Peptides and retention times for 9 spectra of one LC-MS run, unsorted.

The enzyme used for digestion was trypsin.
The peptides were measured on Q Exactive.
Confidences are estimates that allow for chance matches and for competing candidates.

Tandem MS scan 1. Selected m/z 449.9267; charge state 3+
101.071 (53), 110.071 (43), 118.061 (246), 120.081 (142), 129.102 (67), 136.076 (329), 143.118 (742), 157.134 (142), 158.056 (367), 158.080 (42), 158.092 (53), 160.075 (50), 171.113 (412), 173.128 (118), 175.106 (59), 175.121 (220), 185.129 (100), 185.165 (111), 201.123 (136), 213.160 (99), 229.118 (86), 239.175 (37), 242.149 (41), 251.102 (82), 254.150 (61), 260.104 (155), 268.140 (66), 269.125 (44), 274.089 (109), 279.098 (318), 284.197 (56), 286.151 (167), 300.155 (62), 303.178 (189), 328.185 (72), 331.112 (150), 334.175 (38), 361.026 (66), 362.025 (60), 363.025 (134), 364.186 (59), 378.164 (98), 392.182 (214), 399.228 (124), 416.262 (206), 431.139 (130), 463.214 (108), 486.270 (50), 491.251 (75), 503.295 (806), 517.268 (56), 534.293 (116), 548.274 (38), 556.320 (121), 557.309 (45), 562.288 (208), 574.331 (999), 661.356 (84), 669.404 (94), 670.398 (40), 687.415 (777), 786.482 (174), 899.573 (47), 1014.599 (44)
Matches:
- AVYDIVLASLQR (confidence 99%)
Ions assigned:
Q immonium 101.071
Y immonium 136.076
a2 143.118
int(LA-CO) 157.134
y1-NH3 158.092
b2 171.113
int(SL-CO) 173.128
y1 175.121
int(LA) 185.129
int(IV-CO) 185.165
int(SL) 201.123
int(IV) 213.160
int(DI) 229.118
int(LQ) 242.149
int(YD-CO) 251.102
int(YD) 279.098
int(VLA) 284.197
y2-NH3 286.151
y2 303.178
int(DIV) 328.185
b3 334.175
int(VYD) 378.164
int(YDI) 392.182
y3 416.262
y4-NH3 486.270
int(VYDI) 491.251
y4 503.295
a5 534.293
y5-H2O 556.320
y5-NH3 557.309
b5 562.288
y5 574.331
b6 661.356
y6-H2O 669.404
y6 687.415
y7 786.482
y8 899.573
y9 1014.599
Retention time: 51.2 min

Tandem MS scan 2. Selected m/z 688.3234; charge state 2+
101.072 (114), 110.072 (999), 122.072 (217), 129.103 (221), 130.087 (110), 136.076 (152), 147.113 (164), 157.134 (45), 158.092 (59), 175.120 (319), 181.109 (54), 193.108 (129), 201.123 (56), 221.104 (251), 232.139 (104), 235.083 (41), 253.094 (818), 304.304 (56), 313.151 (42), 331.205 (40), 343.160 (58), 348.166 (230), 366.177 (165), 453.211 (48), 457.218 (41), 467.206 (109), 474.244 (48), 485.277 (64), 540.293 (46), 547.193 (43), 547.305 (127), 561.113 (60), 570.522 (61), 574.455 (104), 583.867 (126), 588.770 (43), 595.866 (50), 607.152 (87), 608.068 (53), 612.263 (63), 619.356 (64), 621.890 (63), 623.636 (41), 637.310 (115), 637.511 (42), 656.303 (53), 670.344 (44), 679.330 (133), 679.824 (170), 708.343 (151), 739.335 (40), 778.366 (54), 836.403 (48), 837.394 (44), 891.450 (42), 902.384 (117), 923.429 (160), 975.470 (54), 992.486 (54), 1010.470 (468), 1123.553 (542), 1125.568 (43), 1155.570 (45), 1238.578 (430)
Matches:
- HDLSSQAYQGGGR (confidence 99%)
Ions assigned:
Q immonium 101.072
H immonium 110.072
Y immonium 136.076
y1-NH3 158.092
y1 175.120
int(LS) 201.123
y2 232.139
b2-H2O 235.083
b2 253.094
b3-H2O 348.166
b3 366.177
b4 453.211
y5-NH3 457.218
y5 474.244
y6 637.310
y7 708.343
b7 739.335
y8 836.403
y9 923.429
y10 1010.470
y11 1123.553
y12 1238.578
Retention time: 16.6 min

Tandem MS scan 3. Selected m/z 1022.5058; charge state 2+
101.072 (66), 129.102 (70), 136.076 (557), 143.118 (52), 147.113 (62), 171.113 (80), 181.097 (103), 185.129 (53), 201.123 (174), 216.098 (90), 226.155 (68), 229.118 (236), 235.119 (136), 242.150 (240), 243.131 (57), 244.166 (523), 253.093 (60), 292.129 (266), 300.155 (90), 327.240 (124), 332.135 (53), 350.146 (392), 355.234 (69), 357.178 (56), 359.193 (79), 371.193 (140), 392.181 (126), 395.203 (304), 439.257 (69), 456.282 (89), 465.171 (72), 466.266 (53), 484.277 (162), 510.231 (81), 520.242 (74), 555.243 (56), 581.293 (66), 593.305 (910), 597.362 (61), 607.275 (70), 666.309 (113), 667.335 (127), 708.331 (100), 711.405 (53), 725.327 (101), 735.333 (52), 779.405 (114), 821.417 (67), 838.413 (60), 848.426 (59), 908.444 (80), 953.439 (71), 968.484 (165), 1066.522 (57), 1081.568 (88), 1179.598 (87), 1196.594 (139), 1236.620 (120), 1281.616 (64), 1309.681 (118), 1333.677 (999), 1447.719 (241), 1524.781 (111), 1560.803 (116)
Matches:
- DLYQSQLDIFLDPHDPK (confidence 99%)
Ions assigned:
Q immonium 101.072
y1-H2O 129.102
Y immonium 136.076
y1 147.113
a2 201.123
int(QS) 216.098
y2-H2O 226.155
b2 229.118
int(PH) 235.119
y2 244.166
int(HD) 253.093
int(YQ) 292.129
int(DPH) 350.146
int(QLD) 357.178
y3 359.193
b3 392.181
int(DPHD) 465.171
b4 520.242
y5 593.305
b5 607.275
y6 708.331
b6 735.333
y7 821.417
y15²⁺ 908.444
y8 968.484
y9 1081.568
y10 1196.594
y11 1309.681
y13 1524.781
Probable second peptide in the scan: LAGLELNPGGTLELGVDYGR (2+), giving b2 185.129, b3 242.150, b4 355.234, y3 395.203, b5 484.277, y4 510.231, b6 597.362, b7 711.405, y7 779.405, y11 1179.598, y12 1236.620, y13 1333.677, y14 1447.719, y15 1560.803
Retention time: 49.2 min

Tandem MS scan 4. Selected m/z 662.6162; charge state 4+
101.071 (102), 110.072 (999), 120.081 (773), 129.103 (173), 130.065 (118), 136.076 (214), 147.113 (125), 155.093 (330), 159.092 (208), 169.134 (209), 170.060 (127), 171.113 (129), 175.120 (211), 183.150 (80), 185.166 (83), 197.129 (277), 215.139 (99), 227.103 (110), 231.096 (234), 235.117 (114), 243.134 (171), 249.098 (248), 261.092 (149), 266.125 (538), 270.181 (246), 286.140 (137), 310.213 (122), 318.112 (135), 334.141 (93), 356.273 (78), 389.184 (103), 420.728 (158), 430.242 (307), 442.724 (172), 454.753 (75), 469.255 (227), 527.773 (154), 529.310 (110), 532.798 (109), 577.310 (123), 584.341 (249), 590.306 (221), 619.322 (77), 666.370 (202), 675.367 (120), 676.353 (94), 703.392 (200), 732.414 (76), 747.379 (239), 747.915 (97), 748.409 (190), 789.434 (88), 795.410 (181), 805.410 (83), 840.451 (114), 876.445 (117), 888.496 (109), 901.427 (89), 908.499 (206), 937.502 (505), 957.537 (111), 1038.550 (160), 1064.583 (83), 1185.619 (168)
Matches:
- HQPEIAAHLGVPVIFTPHLGNFPR (confidence 99%)
Ions assigned:
Q immonium 101.071
H immonium 110.072
F immonium 120.081
int(VP-CO) 169.134
int(LG) 171.113
y1 175.120
int(VP) 197.129
int(EI-CO) 215.139
int(PE) 227.103
int(PH) 235.117
int(EI) 243.134
b2-NH3 249.098
b2 266.125
int(LGV) 270.181
int(PVI) 310.213
y7²⁺ 420.728
b8²⁺ 442.724
y8²⁺ 469.255
b10²⁺ 527.773
b11²⁺ 577.310
y5 590.306
int(PEIAAH) 619.322
b13-H2O²⁺ 666.370
b13²⁺ 675.367
y6 703.392
b7 747.379
y13²⁺ 747.915
y7 840.451
y8 937.502
y9 1038.550
y10 1185.619
Retention time: 44.5 min

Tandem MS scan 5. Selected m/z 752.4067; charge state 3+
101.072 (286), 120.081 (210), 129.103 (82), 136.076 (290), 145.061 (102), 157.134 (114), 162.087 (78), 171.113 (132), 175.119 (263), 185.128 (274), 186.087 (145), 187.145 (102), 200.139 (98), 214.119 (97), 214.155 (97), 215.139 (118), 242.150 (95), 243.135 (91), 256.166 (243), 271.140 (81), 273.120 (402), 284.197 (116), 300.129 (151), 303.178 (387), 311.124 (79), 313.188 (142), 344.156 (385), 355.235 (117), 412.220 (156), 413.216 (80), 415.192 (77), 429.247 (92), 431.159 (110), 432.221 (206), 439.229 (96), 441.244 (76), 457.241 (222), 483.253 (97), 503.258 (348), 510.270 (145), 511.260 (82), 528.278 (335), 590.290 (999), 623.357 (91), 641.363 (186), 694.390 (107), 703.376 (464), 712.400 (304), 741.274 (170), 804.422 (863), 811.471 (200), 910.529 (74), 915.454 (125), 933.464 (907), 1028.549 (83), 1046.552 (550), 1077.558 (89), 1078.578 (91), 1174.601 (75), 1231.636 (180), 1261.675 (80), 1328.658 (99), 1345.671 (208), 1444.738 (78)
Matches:
- SGQALALAVVNGQLETLSAEQR (confidence 99%)
Ions assigned:
Q immonium 101.072
b2 145.061
int(AL-CO) 157.134
int(AV) 171.113
y1 175.119
int(AL) 185.128
int(GQ) 186.087
int(TL-CO) 187.145
int(VN) 214.119
int(QL-CO) 214.155
int(TL) 215.139
int(QL) 242.150
int(LE) 243.135
int(ALA) 256.166
int(VNG) 271.140
b3 273.120
int(LAV) 284.197
int(NGQ) 300.129
y2 303.178
int(QAL) 313.188
b4 344.156
int(ALAV) 355.235
int(NGQL) 413.216
y3-NH3 415.192
a5 429.247
y3 432.221
b5-H2O 439.229
b5 457.241
y4 503.258
b6-H2O 510.270
b6 528.278
y5 590.290
b7-H2O 623.357
b7 641.363
b8-H2O 694.390
y6 703.376
b8 712.400
y7 804.422
b9 811.471
b10 910.529
y8-H2O 915.454
y8 933.464
y9 1046.552
y10 1174.601
y11 1231.636
y12 1345.671
y13 1444.738
Retention time: 50.7 min

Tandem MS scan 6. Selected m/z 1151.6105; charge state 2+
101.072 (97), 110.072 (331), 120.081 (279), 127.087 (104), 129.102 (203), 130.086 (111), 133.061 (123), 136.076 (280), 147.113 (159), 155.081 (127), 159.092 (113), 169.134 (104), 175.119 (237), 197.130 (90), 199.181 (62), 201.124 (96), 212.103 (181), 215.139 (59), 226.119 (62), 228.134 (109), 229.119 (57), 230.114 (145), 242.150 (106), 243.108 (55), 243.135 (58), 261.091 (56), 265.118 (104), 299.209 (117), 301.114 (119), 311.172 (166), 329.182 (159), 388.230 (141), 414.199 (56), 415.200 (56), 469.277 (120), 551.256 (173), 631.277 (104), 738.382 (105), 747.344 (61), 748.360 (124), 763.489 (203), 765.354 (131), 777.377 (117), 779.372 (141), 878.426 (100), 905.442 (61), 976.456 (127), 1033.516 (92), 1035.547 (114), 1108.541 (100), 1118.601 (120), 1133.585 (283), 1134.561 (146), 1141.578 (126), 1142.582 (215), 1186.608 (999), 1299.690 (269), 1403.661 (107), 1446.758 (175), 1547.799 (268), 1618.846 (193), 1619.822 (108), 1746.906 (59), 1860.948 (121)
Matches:
- QTVINQATFLPIASEVSDVNR (confidence 98%)
Ions assigned:
a1 101.072
F immonium 120.081
y1 175.119
int(TV) 201.124
b2-H2O 212.103
int(IN) 228.134
int(EV) 229.119
b2 230.114
int(NQ) 243.108
b3-H2O 311.172
b3 329.182
y3 388.230
b7-NH3 738.382
y8 905.442
y11 1186.608
y12 1299.690
y13 1446.758
y14 1547.799
y15 1618.846
y16 1746.906
y17 1860.948
Retention time: 49.0 min

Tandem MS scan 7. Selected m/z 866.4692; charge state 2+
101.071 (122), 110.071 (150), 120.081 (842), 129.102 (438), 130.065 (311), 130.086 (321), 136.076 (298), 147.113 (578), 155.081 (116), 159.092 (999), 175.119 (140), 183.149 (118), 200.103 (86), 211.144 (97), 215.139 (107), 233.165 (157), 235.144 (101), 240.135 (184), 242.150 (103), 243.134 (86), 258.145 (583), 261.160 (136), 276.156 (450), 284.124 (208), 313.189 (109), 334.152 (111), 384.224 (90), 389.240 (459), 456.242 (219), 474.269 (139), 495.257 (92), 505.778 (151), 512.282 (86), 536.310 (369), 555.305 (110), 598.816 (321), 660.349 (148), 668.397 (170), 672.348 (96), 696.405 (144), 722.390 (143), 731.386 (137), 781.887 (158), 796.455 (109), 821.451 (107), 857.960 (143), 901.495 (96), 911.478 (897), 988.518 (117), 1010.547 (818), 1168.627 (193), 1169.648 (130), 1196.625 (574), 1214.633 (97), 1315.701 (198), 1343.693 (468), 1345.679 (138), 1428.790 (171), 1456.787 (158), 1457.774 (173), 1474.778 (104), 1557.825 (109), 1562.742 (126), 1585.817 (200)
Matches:
- RGPMLLQDVWFLEK (confidence 99%)
Ions assigned:
Q immonium 101.071
F immonium 120.081
y1-H2O 129.102
y1-NH3 130.086
y1 147.113
int(GP) 155.081
W immonium 159.092
int(LE-CO) 215.139
int(FL-CO) 233.165
int(LQ) 242.150
int(LE) 243.134
y2-H2O 258.145
int(FL) 261.160
y2 276.156
y3 389.240
b8²⁺ 456.242
b9²⁺ 505.778
y4 536.310
b5 555.305
b10²⁺ 598.816
b6 668.397
b11²⁺ 672.348
y5 722.390
b7 796.455
y6 821.451
prec-NH3²⁺ 857.960
b8 911.478
b9 1010.547
a10 1168.627
b10 1196.625
a11 1315.701
b11 1343.693
a12 1428.790
b12 1456.787
y13-H2O 1557.825
b13 1585.817
Retention time: 53.5 min

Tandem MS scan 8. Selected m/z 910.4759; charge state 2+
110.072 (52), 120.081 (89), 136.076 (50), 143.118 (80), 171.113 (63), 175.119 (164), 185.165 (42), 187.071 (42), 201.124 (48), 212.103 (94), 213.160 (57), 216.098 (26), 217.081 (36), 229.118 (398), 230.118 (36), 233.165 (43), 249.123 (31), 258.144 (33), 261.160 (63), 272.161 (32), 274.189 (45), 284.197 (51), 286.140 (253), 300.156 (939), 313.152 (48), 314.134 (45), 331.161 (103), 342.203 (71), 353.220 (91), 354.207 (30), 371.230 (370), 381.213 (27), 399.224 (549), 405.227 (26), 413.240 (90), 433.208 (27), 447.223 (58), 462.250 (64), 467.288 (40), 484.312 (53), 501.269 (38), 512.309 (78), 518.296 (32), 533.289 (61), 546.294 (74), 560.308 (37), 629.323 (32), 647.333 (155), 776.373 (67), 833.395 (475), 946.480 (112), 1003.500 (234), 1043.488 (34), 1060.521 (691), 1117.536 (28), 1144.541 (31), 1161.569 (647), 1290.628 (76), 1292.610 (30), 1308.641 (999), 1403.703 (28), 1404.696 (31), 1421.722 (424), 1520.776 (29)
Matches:
- LDAVIFTGGIGENAGMVR (confidence 99%)
Ions assigned:
F immonium 120.081
int(AV-CO) 143.118
int(AV) 171.113
y1 175.119
int(VI-CO) 185.165
int(DA) 187.071
a2 201.124
int(VI) 213.160
int(TGG) 216.098
b2 229.118
int(IF-CO) 233.165
int(FT) 249.123
int(IF) 261.160
a3 272.161
y2 274.189
int(AVI) 284.197
int(DAV) 286.140
b3 300.156
a4 371.230
b4-H2O 381.213
b4 399.224
y3 405.227
y4 462.250
a5 484.312
b5 512.309
y5 533.289
y6 647.333
y7 776.373
y8 833.395
y9 946.480
y10 1003.500
y11-NH3 1043.488
y11 1060.521
y12-NH3 1144.541
y12 1161.569
y13-H2O 1290.628
y13 1308.641
y14-H2O 1403.703
y14-NH3 1404.696
y14 1421.722
Retention time: 45.2 min

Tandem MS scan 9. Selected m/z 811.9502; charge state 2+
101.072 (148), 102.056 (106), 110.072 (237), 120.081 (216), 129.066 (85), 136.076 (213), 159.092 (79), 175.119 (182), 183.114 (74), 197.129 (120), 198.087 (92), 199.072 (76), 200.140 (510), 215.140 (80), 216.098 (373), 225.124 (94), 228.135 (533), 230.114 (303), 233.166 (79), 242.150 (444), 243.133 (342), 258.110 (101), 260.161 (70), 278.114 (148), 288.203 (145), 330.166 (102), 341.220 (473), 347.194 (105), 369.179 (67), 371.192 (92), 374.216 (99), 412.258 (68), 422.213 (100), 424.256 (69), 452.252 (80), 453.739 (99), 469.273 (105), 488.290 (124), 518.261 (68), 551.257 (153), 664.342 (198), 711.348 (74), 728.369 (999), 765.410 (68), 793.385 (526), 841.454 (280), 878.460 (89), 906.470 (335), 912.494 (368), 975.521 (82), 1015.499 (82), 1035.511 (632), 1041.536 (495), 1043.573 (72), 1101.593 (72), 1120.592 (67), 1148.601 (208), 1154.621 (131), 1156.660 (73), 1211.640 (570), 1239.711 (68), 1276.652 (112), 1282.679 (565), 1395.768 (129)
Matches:
- NLLAGLEALPQEAQR (confidence 99%)
Ions assigned:
Q immonium 101.072
E immonium 102.056
int(AG) 129.066
y1 175.119
a2 200.140
int(LE-CO) 215.140
int(LE-H2O) 225.124
b2 228.135
int(QE-CO) 230.114
int(LAG) 242.150
int(LE) 243.133
int(QE) 258.110
b3 341.220
int(AGLE) 371.192
y3 374.216
b4 412.258
b5-NH3 452.252
b5 469.273
y6-NH3 711.348
y6 728.369
b8-NH3 765.410
y7 841.454
y8 912.494
y9 1041.536
y10 1154.621
y11 1211.640
y12 1282.679
y13 1395.768
Retention time: 47.1 min